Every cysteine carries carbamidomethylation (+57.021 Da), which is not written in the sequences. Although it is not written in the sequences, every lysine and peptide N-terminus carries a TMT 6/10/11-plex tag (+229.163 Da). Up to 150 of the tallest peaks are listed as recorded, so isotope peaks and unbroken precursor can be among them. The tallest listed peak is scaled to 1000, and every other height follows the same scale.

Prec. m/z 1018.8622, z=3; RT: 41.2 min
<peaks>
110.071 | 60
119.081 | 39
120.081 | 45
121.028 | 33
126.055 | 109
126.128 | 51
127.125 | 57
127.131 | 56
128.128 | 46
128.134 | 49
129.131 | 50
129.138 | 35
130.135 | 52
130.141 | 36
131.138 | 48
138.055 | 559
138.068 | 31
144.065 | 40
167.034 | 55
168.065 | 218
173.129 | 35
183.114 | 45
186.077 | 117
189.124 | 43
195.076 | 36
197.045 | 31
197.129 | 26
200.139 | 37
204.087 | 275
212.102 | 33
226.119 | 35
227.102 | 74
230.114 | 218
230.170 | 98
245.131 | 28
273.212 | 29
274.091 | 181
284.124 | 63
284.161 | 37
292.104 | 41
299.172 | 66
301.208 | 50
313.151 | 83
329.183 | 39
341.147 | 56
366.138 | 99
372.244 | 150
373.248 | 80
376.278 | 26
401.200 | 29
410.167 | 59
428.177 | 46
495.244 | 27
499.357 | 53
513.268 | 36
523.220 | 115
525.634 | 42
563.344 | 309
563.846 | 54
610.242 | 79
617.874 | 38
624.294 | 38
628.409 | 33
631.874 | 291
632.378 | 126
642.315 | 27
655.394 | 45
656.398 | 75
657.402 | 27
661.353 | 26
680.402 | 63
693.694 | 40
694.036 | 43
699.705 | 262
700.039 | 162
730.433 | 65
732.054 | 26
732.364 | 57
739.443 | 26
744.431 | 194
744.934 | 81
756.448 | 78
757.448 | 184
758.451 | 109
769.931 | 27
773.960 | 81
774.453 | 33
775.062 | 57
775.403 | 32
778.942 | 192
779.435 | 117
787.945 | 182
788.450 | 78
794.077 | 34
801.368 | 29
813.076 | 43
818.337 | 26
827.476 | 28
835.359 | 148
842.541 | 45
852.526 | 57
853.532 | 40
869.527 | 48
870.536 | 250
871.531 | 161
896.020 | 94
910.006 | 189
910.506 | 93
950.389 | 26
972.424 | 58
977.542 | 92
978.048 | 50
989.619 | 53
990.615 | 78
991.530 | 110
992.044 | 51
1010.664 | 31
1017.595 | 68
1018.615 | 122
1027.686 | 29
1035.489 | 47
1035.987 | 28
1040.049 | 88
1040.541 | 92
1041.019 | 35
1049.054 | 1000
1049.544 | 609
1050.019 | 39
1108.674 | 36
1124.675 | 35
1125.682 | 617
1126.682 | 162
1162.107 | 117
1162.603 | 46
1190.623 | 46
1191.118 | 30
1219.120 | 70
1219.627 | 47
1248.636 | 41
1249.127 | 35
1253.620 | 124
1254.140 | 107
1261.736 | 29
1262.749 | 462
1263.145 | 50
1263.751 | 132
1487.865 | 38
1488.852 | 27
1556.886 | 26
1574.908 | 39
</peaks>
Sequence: IRPLTSLDHPQSPFYDPEGGSITQVA
Posterior probability: 99%
PTMs: only the fixed ones
Calculated monoisotopic mass: 3053.5661 Da
Mass error: -0.4 ppm
Share of listed intensity explained: 50%
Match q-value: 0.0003
Organism: Homo sapiens
Measured neutral mass: 3053.565 Da
Stretches of unproven order: I1-R2, P3-L7, P13-F14, P17-E18, S21-Q24, V25-A26
Ion assignments: 110.07: imm H, 120.08: imm F, 126.13: reporter ion, 127.13: reporter ion, 127.13: reporter ion, 128.13: reporter ion, 128.13: reporter ion, 129.13: reporter ion, 129.14: reporter ion, 130.14: reporter ion, 130.14: reporter ion, 131.14: reporter ion, 189.12: y_2, 212.10: int TQ-H2O, 226.12: int PQ, 227.10: int PE, 230.11: int TQ, 230.17: whole tag, 245.13: int PF, 284.12: int PEG, 299.17: y_3-H2O, 313.15: int PQS, 329.18: int TQV, 341.15: int PEGG, 401.20: y_4-NH3, 428.18: int PEGGS, 499.36: b_2, 523.22: int PFYD, 563.34: b_8++, 563.85: b_8++ 13C, 631.87: b_9++, 632.38: b_9++ 13C, 680.40: b_10++, 744.43: b_11++, 744.93: b_11++ 13C, 778.94: b_12-H2O++, 787.95: b_12++, 788.45: b_12++ 13C, 827.48: b_13-H2O++, 910.01: b_14++, 910.51: b_14++ 13C, 991.53: b_15++, 1010.66: b_7, 1040.05: b_16-H2O++, 1049.05: b_16++, 1108.67: b_8-NH3, 1125.68: b_8, 1126.68: b_8 13C, 1162.11: b_18++, 1162.60: b_18++ 13C, 1190.62: b_19++, 1191.12: b_19++ 13C, 1219.12: b_20++, 1219.63: b_20++ 13C, 1253.62: b_21-H2O++, 1254.14: b_21-NH3++, 1262.75: b_9, 1263.75: b_9 13C, 1487.87: b_11, 1556.89: b_12-H2O, 1574.91: b_12

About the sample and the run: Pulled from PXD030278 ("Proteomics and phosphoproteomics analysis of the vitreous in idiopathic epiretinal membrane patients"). Organism: Homo sapiens. The sample: material: vitreous humor. The proteins were cleaved with trypsin. The fragmentation method was HCD, and the measurements were made on Orbitrap Exploris 480.